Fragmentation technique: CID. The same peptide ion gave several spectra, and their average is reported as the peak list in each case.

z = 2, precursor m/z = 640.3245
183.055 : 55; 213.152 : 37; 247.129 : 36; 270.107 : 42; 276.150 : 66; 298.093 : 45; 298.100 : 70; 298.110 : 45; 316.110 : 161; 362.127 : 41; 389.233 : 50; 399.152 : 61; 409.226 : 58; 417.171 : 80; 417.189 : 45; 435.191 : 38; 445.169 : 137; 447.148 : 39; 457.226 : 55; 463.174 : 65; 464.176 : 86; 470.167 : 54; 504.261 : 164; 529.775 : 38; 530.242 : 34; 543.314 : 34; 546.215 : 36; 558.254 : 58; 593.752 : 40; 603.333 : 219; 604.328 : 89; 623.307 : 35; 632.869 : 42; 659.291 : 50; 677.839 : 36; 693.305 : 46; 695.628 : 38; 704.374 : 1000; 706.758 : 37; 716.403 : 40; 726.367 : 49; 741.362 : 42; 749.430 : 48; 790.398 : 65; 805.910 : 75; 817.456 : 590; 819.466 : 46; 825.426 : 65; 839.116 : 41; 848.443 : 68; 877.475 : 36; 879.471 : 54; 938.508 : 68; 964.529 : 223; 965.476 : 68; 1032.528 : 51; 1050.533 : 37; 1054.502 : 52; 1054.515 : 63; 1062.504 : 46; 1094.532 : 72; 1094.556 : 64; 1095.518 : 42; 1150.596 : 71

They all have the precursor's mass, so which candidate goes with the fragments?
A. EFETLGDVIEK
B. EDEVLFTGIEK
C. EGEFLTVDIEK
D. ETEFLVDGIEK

Choose C, EGEFLTVDIEK.

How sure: very high
Interpreted peaks: y2 at 276.150; b3-H2O at 298.100; b3 at 316.110; y3 at 389.233; y7++ at 409.226; b4-H2O at 445.169; internal VDIE at 457.226; b4 at 463.174; y4 at 504.261; b5-H2O at 558.254; y5 at 603.333; y5 iso1 at 604.328; b6-H2O at 659.291; y6 at 704.374; y7 at 817.456; y8 at 964.529; y10 at 1150.596